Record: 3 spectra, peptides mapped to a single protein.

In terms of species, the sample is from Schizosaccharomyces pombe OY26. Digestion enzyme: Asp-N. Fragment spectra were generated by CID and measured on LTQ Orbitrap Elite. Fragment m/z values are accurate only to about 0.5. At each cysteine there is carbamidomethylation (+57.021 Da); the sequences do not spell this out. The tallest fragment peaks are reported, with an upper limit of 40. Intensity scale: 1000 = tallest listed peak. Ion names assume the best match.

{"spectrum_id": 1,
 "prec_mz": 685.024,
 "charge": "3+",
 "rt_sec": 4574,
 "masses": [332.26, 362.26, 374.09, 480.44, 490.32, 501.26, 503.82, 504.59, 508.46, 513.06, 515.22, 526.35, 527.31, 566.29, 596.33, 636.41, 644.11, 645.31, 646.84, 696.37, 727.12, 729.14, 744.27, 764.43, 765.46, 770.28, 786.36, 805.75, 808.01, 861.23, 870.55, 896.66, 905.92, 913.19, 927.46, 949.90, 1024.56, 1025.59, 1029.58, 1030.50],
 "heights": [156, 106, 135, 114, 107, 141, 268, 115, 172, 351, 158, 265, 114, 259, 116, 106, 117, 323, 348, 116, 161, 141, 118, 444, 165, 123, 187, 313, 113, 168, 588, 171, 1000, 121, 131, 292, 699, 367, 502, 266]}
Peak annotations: 332.26 -> y6(2+) | 503.82 -> y9-H2O(2+) | 513.06 -> y9(2+) | 515.22 -> b5 or b10(2+) | 566.29 -> y5 | 636.41 -> b12-H2O(2+) | 645.31 -> b12(2+) | 646.84 -> y18(3+) | 744.27 -> b14(2+) | 764.43 -> y7 | 765.46 -> y7 M+1 | 770.28 -> y14(2+) | 805.75 -> y15(2+) | 896.66 -> y17-H2O(2+) | 905.92 -> y17(2+) | 927.46 -> y8 | 1024.56 -> y9 | 1025.59 -> y9 M+1 | 1029.58 -> b10 | 1030.50 -> b10 M+1
Peptide: DKAEAESKGLPYTPPLSLH
Assignment confidence: 99%
Close rivals: nothing close

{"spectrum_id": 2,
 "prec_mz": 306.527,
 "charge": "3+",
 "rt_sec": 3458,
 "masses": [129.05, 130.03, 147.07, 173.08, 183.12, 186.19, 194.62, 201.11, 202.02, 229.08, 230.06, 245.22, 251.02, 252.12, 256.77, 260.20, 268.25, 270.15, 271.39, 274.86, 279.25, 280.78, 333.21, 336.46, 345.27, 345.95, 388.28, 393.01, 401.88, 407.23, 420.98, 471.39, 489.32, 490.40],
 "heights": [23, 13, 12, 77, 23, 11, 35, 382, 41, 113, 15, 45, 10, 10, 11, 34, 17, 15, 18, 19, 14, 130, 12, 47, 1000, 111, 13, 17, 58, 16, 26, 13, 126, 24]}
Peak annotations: 129.05 -> y1-H2O | 194.62 -> y3(2+) | 201.11 -> a2 | 229.08 -> b2 | 245.22 -> y4(2+) | 260.20 -> y2 | 345.27 -> y6(2+) | 401.88 -> y7(2+) | 489.32 -> y4 | 490.40 -> y4 M+1
Peptide: DLSITKLK
Assignment confidence: 99%
Close rivals: nothing close

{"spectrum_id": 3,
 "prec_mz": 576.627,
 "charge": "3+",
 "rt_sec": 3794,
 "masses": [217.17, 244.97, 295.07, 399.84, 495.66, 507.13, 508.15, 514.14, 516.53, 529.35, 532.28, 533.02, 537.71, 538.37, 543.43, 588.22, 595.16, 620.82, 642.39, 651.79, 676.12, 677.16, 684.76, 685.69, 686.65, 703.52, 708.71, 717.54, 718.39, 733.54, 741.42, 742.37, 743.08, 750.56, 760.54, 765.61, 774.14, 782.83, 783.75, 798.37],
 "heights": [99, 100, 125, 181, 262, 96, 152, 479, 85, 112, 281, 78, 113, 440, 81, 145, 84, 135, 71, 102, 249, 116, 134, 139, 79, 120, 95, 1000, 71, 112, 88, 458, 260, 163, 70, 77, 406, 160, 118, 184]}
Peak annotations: 244.97 -> b2 | 295.07 -> y2 | 399.84 -> y6(2+) or b7-H2O(2+) | 514.14 -> b9(2+) | 516.53 -> b13(3+) | 538.37 -> y13(3+) | 588.22 -> y4 | 620.82 -> y10(2+) | 684.76 -> y11(2+) | 717.54 -> b12(2+) | 742.37 -> y12(2+) | 774.14 -> b13(2+) | 798.37 -> y6
Peptide: DEDQLKSNPIRHLY
Assignment confidence: 99%
Close rivals: nothing close

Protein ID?
Probable arginine--tRNA ligase, cytoplasmic (mrs1, O74781).

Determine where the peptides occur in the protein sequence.
DEDQLKSNPIRHLY (206-219), DKAEAESKGLPYTPPLSLH (239-257), DLSITKLK (283-290).

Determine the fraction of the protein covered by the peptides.
Coverage = 41/618 residues = 7%.